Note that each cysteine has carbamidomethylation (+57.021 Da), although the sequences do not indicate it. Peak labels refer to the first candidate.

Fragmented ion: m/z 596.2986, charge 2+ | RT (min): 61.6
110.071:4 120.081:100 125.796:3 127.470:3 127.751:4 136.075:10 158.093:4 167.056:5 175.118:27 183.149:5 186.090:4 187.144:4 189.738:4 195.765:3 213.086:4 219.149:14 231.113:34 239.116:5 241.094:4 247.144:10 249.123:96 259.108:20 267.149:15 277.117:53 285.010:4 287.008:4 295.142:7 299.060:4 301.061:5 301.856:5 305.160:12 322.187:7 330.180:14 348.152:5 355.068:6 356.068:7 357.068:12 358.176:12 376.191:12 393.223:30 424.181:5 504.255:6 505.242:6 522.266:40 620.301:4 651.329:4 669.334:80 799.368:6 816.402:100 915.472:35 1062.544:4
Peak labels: imm(F) (120.081), y1-NH3 (158.093), y1 (175.118), FV-CO internal (219.149), FV internal (247.144), a2 (249.123), b2-H2O (259.108), FF-CO internal (267.149), b2 (277.117), FF internal (295.142), y2-NH3 (305.160), y2 (322.187), FEA internal (348.152), b3-H2O (358.176), y3 (393.223), y4-H2O (504.255), b4-H2O (505.242), y4 (522.266), y5-H2O (651.329), y5 (669.334), b6 (799.368), y6 (816.402), y7 (915.472), y8 (1062.544)
Putative peptide: EFVFFEAFR
Est. probability: 0.99
Molecular formula: C60H78N12O14
Calculated monoisotopic mass: 1190.5760 Da
Explained intensity: 79%
Bonds covered: 8 of 8
Measured neutral mass: 1190.583 Da
Order not shown by the fragments: none

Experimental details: The peptides come from proteins digested with trypsin. Data were collected with HCD fragmentation on Q Exactive.